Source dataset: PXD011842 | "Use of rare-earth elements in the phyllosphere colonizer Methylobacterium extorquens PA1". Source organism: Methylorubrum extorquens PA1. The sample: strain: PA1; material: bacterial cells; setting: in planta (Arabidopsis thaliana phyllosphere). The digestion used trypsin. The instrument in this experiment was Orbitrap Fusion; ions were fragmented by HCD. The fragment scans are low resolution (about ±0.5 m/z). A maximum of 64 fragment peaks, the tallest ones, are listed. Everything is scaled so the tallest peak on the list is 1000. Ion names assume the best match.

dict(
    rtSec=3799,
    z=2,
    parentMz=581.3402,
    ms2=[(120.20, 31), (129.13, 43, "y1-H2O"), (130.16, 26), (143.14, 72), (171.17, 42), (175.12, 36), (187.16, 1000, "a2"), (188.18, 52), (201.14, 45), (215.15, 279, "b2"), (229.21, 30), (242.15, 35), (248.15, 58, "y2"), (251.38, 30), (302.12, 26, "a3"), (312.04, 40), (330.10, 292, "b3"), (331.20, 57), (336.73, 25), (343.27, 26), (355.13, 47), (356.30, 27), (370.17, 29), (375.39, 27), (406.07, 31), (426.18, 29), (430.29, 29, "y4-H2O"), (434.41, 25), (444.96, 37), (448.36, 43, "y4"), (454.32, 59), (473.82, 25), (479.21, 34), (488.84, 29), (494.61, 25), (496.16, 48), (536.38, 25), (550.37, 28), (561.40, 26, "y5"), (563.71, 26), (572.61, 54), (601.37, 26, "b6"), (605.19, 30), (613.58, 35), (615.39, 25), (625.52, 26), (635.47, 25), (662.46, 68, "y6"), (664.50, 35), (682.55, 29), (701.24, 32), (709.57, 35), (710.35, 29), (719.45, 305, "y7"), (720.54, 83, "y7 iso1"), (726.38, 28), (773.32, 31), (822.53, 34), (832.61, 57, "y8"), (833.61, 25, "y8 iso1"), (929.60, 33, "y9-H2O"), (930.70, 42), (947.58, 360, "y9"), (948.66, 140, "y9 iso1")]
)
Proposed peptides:
#1 TLDLGTLTVTK	very strong
Elemental formula: C51H92N12O18
Monoisotopic mass: 1160.6653 Da
Mass error: +0.5 ppm
Explained intensity: 65%
Precursor neutral mass: 1160.666 Da
Residues whose order the peaks leave open: T1-L2, T8-V9, T10-K11